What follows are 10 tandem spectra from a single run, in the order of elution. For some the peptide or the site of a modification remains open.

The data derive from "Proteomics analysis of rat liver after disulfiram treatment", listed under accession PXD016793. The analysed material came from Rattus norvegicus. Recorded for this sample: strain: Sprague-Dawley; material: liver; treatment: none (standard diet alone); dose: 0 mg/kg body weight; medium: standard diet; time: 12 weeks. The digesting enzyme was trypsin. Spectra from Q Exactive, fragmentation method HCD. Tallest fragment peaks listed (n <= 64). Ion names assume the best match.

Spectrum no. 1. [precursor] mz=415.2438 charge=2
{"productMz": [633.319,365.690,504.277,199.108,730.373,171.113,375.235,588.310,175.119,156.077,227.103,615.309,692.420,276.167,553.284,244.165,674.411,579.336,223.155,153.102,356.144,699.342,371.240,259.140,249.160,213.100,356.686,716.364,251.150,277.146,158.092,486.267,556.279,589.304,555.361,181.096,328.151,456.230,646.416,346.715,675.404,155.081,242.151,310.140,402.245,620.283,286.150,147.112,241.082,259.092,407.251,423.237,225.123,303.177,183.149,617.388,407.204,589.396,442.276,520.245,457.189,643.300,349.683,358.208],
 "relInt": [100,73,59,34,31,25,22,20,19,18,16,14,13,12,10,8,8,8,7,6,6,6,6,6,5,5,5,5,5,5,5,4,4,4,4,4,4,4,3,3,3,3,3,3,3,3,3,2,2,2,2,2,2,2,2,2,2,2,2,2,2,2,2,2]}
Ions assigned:
  156.077 y1
  213.100 y2
  223.155 a2
  251.150 b2
  346.715 y6^2
  407.251 b3
  423.237 y4
  579.336 y5
  589.396 a5
  617.388 b5
  646.416 a6
  674.411 b6
  692.420 y6
Matches:
1. HLRPLGH (0.55)

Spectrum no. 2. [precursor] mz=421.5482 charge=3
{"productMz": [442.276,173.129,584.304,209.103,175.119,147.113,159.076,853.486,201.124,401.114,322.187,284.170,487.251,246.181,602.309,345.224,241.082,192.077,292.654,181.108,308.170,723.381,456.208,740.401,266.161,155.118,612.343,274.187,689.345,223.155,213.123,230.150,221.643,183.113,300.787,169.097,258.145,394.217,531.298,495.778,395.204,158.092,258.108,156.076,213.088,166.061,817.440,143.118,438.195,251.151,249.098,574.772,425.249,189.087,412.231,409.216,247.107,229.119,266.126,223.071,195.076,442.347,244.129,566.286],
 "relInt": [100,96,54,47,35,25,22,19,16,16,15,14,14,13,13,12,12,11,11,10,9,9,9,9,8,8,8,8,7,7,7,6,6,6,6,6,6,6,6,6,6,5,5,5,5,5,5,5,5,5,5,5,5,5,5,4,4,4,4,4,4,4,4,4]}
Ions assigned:
  147.113 y1
  201.124 a2
  229.119 b2
  246.181 y2
  409.216 y7^2
  574.772 y10^2
  689.345 y6
  817.440 y7
Matches:
1. IDTDKENAEVK selected as M+1 (0.80)

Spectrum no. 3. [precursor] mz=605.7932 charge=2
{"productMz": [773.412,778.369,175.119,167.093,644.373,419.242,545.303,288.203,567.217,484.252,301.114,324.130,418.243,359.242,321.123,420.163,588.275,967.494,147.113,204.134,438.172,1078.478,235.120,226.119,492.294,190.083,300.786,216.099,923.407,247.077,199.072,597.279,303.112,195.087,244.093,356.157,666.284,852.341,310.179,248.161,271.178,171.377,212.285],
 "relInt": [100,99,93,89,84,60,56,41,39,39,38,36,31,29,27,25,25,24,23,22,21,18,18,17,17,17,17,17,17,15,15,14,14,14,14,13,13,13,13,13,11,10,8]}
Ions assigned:
  175.119 y1
  216.099 a2
  244.093 b2
  271.178 y2-NH3
  288.203 y2
  324.130 int(EH(cam))
  359.242 y3
  420.163 b3-H2O
  438.172 b3
  484.252 y8^2
  545.303 y5
  567.217 b4
  597.279 prec-NH3^2
  644.373 y6
  666.284 b5
  773.412 y7
  852.341 b7
  967.494 y8
Matches:
1. NEH(cam)EVGEAIR (0.75)

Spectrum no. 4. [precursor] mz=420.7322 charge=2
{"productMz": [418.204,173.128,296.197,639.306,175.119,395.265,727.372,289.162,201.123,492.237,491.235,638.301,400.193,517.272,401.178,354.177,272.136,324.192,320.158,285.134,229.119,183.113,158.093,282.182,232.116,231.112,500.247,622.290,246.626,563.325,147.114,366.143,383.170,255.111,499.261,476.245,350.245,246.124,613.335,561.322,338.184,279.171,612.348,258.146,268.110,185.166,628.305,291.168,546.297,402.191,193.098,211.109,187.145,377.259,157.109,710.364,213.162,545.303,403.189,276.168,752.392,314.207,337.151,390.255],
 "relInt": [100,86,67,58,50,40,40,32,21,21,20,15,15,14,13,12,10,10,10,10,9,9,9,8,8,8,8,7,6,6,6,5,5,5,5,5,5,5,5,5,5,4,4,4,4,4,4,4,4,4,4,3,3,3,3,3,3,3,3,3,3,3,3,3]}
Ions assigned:
  157.109 y1-H2O
  158.093 y1-NH3
  175.119 y1
  183.113 a2
  193.098 b2-H2O
  201.123 int(VE-CO)
  211.109 b2
  229.119 int(VE)
  272.136 y2-NH3
  289.162 y2
  296.197 a3
  324.192 b3
  400.193 y3-H2O
  401.178 y3-NH3
  418.204 y3
  499.261 y4-H2O
  500.247 y4-NH3
  517.272 y4
  612.348 y5-H2O
  613.335 y5-NH3
  727.372 y6
Matches:
1. ID(-h2o)IVENR (0.70)

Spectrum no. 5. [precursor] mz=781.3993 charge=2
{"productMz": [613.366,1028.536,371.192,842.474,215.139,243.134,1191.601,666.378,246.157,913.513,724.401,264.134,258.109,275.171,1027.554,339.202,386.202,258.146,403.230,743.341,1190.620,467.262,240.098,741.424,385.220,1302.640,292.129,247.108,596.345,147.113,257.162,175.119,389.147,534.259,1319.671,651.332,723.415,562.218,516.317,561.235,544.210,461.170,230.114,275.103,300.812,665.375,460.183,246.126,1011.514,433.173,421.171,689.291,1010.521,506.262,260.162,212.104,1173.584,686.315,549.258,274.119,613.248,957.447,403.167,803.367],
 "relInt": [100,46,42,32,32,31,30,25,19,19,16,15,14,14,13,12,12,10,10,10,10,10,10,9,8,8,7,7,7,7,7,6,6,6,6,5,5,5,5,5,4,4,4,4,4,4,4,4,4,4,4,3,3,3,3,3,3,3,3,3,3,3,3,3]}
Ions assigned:
  147.113 y1
  212.104 int(TQ-H2O)
  215.139 a2
  230.114 int(TQ)
  240.098 int(EQ-H2O)
  243.134 b2
  257.162 y2-H2O
  258.109 int(EQ)
  258.146 y2-NH3
  264.134 int(QY-CO)
  275.171 y2
  292.129 int(QY)
  339.202 int(QPL)
  371.192 b3
  385.220 y3-H2O
  386.202 y3-NH3
  403.230 y3
  421.171 int(EQY)
  467.262 int(QPLQ)
  506.262 y9-NH3^2
  516.317 y4
  534.259 b4
  596.345 y5-NH3
  613.366 y5
  651.332 y11-H2O^2
  724.401 y6-NH3
  741.424 y6
  842.474 y7
  913.513 y8
  1010.521 y9-H2O
  1011.514 y9-NH3
  1028.536 y9
  1173.584 y10-H2O
  1191.601 y10
  1302.640 y11-NH3
  1319.671 y11
Matches:
1. IEQYN(deam)ATQPLQQK (0.99)
Modifications: deamidation on N5
Mass error: +3.6 ppm

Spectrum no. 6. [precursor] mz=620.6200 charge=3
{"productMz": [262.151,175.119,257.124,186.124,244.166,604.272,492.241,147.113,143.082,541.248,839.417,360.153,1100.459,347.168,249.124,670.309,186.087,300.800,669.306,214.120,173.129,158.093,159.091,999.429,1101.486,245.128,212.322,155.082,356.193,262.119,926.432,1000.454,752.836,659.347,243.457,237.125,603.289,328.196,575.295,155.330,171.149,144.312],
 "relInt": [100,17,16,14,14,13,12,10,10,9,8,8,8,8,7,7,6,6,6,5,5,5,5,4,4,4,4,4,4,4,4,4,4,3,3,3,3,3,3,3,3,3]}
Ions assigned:
  143.082 b2
  158.093 y1-NH3
  175.119 y1
  257.124 b3
  262.119 y4-H2O^2
  328.196 a4
  347.168 y3
  356.193 b4
  541.248 y4
  669.306 y5
  752.836 y12^2
  839.417 y7
Matches:
1. AANVFEQTC(cam)GLQH(cam)GDR (0.75)

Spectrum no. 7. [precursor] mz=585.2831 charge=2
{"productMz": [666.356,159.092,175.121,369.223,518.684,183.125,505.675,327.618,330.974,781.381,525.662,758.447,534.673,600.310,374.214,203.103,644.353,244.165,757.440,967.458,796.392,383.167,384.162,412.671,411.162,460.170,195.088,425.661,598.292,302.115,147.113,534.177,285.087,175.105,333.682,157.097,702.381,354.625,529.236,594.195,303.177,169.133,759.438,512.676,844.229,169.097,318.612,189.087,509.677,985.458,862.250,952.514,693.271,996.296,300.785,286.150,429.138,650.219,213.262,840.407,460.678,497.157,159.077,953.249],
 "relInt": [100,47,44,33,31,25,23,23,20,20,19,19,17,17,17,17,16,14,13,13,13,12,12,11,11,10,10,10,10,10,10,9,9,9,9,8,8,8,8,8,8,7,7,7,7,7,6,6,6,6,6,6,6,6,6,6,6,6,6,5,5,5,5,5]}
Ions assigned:
  159.092 imm W
  175.105 a2
  175.121 y1
  203.103 b2
  333.682 y6^2
  369.223 y3
  666.356 y6
  781.381 y7
  967.458 y8
Matches:
1. TTWDPAQ(deam)PPR (0.95)
Modifications: deamidation on Q7
Mass error: +0.3 ppm

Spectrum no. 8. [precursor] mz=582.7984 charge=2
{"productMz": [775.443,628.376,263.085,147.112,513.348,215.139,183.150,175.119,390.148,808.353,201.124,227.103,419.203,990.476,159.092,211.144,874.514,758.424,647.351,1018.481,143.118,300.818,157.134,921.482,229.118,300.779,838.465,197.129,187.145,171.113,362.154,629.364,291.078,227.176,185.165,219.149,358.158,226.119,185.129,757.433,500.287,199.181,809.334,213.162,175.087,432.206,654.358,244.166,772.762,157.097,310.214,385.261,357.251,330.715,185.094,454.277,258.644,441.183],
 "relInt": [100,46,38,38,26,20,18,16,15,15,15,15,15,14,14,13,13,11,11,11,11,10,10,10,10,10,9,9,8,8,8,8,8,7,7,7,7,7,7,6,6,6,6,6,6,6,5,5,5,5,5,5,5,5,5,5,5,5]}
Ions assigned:
  147.112 y1
  183.150 int(PI-CO)
  211.144 int(PI)
  263.085 a2
  291.078 b2
  357.251 y3
  362.154 a3
  390.148 b3
  419.203 int(FDR)
  513.348 y4
  628.376 y5
  757.433 y6-H2O
  758.424 y6-NH3
  775.443 y6
  808.353 b6
  874.514 y7
  1018.481 b8
Matches:
1. C(pyrocam)FVFDRPIK (0.75)

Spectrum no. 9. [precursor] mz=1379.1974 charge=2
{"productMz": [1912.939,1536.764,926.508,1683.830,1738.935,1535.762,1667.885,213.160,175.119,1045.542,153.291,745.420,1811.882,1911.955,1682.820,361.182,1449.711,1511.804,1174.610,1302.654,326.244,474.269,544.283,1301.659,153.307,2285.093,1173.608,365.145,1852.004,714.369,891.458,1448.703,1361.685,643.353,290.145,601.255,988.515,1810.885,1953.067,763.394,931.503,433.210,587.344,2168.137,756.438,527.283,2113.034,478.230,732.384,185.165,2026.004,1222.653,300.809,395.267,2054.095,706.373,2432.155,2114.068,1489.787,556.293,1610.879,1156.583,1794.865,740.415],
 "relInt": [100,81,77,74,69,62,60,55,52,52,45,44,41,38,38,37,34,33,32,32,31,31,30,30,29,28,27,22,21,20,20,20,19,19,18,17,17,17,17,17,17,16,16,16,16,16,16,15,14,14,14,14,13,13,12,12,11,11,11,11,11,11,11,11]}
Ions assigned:
  175.119 y1
  185.165 a2
  213.160 b2
  290.145 y2
  326.244 b3
  361.182 y3
  433.210 int(LFGD)
  474.269 y4
  587.344 y5
  714.369 b7-H2O
  732.384 b7
  745.420 y7
  931.503 y8
  988.515 y9
  1045.542 y10
  1156.583 y11-NH3
  1173.608 y11
  1174.610 y11 M+1
  1302.654 y12
  1449.711 y13
  1536.764 y14
  1683.830 y15
  1794.865 y16-NH3
  1811.882 y16
  1912.939 y17
  2026.004 y18
  2113.034 y19
  2285.093 y21
  2432.155 y22
Matches:
1. VLLFGDSITQFSFQ(deam)QGGWGTLLADR (0.60)
2. VLLFGDSITQ(deam)FSFQQGGWGTLLADR (0.30)

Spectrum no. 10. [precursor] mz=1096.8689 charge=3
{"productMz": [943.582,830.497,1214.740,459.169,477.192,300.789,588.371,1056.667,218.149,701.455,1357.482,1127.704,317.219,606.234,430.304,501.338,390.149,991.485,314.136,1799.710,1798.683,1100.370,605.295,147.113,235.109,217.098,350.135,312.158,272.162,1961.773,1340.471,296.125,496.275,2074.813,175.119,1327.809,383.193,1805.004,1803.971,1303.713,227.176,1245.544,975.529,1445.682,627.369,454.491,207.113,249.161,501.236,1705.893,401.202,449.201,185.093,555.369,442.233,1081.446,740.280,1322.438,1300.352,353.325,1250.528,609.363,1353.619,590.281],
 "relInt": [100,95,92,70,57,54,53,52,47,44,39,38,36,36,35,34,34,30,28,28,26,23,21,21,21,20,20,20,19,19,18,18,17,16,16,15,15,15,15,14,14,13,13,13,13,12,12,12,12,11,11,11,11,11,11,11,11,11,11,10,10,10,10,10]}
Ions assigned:
  147.113 y1
  185.093 int(PS)
  207.113 int(FS-CO)
  217.098 int(FS-H2O)
  218.149 y2
  227.176 int(IL)
  235.109 int(FS)
  272.162 int(ISA)
  296.125 int(PSE-H2O)
  314.136 int(PSE)
  317.219 y3
  350.135 int(SFD)
  390.149 b3
  401.202 int(ELSA)
  430.304 y4
  442.233 int(EKPS)
  459.169 b4-H2O
  501.338 y5
  588.371 y6
  590.281 int(PSEYI)
  606.234 b5-H2O
  701.455 y7
  830.497 y8
  943.582 y9
  1056.667 y10
  1081.446 b18^2
  1100.370 b9
  1127.704 y11
  1214.740 y12
  1327.809 y13
  1357.482 b11
  1961.773 b16
Matches:
1. C(pyrocam)VFSFDSNC(cam)QEKPSEYISAILELSALVAK (0.70)